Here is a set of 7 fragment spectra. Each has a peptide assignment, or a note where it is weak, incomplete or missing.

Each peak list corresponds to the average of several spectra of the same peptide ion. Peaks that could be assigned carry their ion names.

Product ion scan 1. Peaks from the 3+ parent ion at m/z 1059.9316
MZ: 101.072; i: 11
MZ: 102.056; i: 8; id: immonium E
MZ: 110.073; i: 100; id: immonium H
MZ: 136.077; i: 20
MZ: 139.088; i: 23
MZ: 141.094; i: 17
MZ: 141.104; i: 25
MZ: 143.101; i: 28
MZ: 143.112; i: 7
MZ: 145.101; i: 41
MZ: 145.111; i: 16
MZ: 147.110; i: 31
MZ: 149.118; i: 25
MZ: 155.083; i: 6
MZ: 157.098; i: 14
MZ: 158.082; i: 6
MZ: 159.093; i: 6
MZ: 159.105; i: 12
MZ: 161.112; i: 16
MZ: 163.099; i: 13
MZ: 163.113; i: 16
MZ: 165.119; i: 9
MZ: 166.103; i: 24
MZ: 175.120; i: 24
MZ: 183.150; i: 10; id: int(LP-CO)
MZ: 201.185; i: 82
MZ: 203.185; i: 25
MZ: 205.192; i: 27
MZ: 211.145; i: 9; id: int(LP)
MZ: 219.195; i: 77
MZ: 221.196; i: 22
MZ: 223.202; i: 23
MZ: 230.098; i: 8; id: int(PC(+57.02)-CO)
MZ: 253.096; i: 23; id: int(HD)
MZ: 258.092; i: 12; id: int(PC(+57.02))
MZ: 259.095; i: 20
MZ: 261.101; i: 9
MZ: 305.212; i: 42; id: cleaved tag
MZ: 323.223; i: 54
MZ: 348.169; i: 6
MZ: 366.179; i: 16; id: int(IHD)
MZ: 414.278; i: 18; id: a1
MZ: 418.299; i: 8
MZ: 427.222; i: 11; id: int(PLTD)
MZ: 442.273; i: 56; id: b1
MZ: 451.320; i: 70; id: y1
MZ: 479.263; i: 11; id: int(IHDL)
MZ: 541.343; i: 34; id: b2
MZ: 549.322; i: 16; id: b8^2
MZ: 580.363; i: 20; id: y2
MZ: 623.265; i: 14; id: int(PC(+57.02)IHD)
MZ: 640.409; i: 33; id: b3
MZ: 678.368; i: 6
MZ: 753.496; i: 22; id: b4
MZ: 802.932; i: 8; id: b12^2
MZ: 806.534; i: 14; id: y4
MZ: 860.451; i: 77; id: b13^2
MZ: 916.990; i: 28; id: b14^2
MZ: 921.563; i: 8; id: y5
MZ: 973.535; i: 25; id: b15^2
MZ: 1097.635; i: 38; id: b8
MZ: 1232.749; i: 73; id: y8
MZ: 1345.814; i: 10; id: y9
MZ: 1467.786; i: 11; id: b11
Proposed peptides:
1. (+304.21)-HVVITGGEPC(+57.02)IHDLLPLTDLLEK(+304.21) (confidence 99%)

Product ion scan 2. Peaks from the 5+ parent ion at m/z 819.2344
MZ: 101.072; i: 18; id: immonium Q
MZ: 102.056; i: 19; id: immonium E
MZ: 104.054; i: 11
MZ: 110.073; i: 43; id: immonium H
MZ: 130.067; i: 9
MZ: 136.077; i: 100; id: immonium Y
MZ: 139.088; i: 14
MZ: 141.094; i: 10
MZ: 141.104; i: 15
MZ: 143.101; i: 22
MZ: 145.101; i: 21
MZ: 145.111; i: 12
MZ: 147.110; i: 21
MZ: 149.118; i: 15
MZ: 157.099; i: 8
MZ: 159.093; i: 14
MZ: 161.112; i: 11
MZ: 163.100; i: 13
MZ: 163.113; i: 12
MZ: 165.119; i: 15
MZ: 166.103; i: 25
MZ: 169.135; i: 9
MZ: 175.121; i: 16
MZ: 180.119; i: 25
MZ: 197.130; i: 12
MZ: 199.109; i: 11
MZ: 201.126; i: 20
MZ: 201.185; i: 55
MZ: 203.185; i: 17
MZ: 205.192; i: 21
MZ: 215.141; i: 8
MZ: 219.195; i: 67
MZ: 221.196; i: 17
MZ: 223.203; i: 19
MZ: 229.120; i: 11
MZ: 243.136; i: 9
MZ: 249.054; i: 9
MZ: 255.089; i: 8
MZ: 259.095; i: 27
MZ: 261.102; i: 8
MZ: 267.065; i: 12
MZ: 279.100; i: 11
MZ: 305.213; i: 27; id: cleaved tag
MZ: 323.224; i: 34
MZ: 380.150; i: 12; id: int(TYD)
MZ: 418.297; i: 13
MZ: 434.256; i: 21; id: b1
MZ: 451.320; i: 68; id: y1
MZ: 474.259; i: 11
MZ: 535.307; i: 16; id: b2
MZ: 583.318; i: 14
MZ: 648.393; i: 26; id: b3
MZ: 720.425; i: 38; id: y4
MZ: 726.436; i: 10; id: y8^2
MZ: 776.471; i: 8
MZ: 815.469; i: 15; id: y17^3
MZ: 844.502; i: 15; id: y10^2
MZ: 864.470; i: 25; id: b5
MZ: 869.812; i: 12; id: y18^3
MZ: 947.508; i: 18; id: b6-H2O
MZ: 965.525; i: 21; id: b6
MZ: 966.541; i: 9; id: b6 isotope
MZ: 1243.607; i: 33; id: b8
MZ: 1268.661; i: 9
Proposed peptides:
1. (+304.21)-ETISETYDLEYGTDQLEIHVDAIK(+304.21)PGDK(+304.21) (confidence 90%)

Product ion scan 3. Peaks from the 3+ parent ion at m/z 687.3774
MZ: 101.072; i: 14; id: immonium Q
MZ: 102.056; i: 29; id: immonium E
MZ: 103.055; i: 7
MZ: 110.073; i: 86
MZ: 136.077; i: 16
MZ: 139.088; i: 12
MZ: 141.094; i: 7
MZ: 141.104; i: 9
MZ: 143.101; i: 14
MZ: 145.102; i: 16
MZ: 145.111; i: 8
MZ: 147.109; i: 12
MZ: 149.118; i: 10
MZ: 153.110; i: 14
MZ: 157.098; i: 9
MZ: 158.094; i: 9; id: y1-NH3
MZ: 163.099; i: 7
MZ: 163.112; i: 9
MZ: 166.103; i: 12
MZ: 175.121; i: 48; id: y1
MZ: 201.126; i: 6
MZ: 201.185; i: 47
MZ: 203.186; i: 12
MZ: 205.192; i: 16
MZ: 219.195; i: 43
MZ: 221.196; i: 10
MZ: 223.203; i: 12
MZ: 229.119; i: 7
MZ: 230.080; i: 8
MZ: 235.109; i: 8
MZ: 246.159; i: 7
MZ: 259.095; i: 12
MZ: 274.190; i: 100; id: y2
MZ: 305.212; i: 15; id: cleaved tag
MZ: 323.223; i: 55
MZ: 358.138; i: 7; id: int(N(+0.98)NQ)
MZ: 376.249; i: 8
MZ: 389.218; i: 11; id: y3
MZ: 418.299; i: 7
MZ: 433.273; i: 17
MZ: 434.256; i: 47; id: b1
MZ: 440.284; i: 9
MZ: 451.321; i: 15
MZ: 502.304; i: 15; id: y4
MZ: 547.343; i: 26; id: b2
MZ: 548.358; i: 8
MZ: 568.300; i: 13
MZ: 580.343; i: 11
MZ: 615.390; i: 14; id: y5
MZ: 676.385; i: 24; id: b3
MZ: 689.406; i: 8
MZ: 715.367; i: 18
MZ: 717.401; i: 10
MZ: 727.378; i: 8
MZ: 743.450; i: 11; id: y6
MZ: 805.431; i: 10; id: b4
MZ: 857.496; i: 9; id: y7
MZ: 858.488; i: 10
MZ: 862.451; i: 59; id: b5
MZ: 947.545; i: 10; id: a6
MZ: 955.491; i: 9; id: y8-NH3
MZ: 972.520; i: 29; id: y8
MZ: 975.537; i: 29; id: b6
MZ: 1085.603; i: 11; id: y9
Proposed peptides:
1. (+304.21)-EIEEGLIN(+0.98)NQILDVR (confidence 55%)
2. (+304.21)-EIEEGLINN(+0.98)QILDVR (confidence 40%)
Too few site-determining ions to place the modification firmly.

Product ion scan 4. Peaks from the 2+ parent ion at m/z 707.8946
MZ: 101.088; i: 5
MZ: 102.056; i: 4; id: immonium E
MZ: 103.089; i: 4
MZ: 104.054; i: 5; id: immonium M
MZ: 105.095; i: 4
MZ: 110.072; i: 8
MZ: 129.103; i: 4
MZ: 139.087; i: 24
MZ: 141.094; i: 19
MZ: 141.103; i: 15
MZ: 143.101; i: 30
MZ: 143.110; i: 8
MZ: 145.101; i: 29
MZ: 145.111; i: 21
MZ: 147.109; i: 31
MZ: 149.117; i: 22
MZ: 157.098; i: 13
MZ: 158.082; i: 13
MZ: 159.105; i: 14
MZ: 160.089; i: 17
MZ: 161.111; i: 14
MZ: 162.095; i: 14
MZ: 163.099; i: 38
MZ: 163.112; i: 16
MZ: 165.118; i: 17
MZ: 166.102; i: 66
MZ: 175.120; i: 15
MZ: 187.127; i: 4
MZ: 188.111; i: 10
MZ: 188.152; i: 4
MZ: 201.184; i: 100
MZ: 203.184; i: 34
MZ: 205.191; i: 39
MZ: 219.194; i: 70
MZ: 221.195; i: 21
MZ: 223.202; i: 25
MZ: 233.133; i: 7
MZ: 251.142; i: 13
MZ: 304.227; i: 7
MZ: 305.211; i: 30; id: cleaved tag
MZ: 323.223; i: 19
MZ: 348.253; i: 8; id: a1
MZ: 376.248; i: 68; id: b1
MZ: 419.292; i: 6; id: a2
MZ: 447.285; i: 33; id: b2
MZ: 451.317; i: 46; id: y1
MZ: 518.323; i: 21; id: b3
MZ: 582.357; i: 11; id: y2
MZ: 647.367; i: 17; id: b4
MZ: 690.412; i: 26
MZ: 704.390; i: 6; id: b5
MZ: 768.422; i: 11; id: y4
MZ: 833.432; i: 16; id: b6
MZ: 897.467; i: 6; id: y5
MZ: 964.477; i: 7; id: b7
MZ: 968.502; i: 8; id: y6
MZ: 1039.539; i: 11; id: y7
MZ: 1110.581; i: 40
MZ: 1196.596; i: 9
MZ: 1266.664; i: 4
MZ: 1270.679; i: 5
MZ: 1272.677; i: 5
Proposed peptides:
1. (+304.21)-AAAEGEMK(+304.21) (confidence 99%)

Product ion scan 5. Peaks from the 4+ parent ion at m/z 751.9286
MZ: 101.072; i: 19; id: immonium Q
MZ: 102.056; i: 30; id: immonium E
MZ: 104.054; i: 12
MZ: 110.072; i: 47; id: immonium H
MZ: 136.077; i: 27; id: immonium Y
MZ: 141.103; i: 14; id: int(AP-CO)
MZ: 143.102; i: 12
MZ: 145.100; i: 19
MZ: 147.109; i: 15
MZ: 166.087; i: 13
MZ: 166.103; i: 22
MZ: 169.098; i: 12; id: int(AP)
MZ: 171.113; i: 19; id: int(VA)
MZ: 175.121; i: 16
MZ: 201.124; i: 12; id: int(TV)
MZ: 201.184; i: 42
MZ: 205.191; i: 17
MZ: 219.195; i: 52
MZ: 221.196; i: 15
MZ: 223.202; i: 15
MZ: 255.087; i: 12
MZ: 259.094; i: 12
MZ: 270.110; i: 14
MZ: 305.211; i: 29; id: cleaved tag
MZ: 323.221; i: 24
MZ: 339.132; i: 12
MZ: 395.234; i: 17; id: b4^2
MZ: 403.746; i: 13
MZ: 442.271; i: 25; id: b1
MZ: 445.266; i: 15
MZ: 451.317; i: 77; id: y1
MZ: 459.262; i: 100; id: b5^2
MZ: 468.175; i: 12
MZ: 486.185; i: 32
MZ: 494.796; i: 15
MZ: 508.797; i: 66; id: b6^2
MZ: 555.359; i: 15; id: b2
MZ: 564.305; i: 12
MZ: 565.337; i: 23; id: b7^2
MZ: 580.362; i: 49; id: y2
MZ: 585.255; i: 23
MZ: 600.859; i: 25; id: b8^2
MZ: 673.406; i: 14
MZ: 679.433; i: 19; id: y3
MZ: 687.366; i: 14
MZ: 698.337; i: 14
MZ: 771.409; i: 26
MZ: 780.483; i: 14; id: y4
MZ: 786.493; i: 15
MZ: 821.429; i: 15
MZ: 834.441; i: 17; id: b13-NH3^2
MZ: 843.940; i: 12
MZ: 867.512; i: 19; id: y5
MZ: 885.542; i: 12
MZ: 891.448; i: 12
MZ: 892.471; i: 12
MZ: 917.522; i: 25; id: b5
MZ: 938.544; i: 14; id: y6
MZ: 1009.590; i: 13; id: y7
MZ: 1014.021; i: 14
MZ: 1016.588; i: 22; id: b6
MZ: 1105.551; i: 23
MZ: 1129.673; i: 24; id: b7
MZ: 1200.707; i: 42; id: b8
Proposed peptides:
1. (+304.21)-HIYAQVIAPNGSEVLVAASTVEK(+304.21) (confidence 99%)

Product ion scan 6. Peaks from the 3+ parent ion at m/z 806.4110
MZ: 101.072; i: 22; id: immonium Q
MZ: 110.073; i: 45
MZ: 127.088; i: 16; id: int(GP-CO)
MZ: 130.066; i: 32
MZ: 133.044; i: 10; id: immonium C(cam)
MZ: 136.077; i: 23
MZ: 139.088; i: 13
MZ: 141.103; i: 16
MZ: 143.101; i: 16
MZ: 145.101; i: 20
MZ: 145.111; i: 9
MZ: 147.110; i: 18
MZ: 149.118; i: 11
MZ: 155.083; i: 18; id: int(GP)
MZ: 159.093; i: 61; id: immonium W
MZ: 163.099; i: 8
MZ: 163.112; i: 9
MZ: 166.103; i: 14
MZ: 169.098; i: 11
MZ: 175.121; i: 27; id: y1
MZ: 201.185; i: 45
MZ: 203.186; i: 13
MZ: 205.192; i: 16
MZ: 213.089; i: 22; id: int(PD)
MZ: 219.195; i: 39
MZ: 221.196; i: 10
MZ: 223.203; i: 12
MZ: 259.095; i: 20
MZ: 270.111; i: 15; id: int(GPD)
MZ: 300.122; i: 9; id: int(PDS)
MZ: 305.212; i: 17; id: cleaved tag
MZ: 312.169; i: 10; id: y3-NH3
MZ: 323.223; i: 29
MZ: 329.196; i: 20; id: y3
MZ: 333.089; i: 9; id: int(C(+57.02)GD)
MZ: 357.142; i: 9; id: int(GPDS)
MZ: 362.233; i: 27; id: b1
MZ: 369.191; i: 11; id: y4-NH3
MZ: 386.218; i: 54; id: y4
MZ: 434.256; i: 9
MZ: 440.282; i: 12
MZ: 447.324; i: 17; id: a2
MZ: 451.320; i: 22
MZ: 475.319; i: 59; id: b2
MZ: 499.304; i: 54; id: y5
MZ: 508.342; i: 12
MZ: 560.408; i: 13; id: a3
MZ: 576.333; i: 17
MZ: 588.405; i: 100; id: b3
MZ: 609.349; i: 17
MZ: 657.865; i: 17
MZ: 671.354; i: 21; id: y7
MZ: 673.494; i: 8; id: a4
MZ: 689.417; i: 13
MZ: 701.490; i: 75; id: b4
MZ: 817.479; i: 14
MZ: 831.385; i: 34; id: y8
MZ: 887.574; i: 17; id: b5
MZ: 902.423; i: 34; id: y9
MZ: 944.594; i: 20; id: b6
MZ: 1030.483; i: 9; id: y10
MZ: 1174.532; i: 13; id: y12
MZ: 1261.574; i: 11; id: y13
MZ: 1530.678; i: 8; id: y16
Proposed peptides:
1. (+304.21)-GLLIWGPDSGSQAC(+57.02)GDIGPGR (confidence 99%)

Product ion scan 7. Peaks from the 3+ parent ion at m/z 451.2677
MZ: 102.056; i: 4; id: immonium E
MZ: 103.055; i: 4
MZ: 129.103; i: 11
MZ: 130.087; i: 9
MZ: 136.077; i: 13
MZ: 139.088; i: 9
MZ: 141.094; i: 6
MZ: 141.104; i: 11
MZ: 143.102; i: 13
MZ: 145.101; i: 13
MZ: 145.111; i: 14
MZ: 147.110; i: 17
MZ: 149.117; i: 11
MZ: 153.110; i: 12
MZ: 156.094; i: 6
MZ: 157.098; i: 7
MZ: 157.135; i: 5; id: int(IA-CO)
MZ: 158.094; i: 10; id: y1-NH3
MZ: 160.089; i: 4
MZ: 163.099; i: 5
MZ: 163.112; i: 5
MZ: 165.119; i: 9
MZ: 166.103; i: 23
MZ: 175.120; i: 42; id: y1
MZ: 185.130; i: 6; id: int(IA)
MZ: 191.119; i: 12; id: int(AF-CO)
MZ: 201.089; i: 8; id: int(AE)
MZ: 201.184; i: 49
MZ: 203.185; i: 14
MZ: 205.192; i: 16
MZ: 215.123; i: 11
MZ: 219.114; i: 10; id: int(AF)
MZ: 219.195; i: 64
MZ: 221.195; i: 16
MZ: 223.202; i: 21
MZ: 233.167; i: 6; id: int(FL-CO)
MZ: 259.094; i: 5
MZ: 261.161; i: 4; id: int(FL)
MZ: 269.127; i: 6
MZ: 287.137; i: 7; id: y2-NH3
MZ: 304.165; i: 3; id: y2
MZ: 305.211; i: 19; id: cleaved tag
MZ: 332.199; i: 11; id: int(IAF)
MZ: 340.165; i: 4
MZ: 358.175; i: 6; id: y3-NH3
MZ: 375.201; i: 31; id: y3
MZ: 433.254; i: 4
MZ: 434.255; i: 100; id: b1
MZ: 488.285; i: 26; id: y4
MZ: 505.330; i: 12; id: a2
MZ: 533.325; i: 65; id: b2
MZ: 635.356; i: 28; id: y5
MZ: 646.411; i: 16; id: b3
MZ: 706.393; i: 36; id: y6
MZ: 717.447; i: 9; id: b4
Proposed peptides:
1. (+304.21)-EVIAFLAER (confidence 99%)

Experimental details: This sample is of Escherichia coli origin. Precursor fragmentation: HCD.